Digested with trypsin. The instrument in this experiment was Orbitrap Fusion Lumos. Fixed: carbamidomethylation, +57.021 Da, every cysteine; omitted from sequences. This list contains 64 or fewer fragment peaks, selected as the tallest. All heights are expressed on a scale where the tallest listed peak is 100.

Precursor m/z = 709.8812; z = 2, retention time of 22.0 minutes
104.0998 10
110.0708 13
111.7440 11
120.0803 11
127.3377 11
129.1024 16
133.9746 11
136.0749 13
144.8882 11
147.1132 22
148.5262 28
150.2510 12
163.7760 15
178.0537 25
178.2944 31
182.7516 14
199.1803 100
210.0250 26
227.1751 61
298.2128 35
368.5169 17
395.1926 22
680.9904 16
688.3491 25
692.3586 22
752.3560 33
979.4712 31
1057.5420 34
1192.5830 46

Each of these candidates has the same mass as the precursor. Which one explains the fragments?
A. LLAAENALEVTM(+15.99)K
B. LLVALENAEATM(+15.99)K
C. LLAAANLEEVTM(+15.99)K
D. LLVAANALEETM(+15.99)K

LLAAANLEEVTM(+15.99)K, listed as C.

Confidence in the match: 99%
Assigned peaks: 129.1024 = y1-H2O, 147.1132 = y1, 199.1803 = a2, 227.1751 = b2, 298.2128 = b3, 395.1926 = y3, 688.3491 = y6-CH4SO, 752.3560 = y6, 979.4712 = y8, 1192.5830 = y11